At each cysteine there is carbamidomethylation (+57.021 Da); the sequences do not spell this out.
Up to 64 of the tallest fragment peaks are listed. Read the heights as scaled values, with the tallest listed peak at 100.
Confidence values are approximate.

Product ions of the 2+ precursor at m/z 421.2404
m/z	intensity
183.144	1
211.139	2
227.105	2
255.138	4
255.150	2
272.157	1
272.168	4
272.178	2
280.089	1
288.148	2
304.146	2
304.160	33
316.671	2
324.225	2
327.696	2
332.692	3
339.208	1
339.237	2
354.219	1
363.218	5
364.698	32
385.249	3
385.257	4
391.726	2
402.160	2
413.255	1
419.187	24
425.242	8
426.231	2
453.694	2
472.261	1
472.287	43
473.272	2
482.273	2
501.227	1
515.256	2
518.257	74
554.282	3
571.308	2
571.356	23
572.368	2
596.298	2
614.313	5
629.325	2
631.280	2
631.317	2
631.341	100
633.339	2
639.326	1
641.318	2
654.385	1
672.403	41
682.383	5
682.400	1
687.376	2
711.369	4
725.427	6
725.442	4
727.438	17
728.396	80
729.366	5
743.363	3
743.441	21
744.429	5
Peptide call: IPLVDER [almost certain]
Monoisotopic mass: 840.4705 Da
Source protein: Uncharacterized protein (NEF87_000420, A0ABY6HL61)
Species: Candidatus Lokiarchaeum
Precursor neutral mass: 840.466 Da
Fragment annotation: {"y2": 304.160, "b3": 324.225, "y6²⁺": 364.698, "y3-NH3": 402.160, "y3": 419.187, "PLVD internal": 425.242, "y4-NH3": 501.227, "y4": 518.257, "PLVDE internal": 554.282, "y5-NH3": 614.313, "y5": 631.341, "y6-NH3": 711.369, "y6": 728.396}
Probably co-isolated: VATVSLPR, 2+, precursor 421.76. Ions: y2 272.168, y3 385.257, y4 472.287, y5 571.356, y6 672.403, y7 743.441

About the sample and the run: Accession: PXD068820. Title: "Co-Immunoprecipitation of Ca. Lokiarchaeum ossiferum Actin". Sample species: Candidatus Lokiarchaeum ossiferum. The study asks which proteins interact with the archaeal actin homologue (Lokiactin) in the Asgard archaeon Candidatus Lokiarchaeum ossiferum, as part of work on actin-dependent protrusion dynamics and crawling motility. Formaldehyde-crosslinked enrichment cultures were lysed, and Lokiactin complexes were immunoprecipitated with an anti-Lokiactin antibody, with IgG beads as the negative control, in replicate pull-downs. Sample details: material: formaldehyde-crosslinked cell lysate; treatment: IgG beads (control); extract: immunoprecipitation, on-bead digest. Proteolysis was carried out with trypsin. The instrument was timsTOF HT.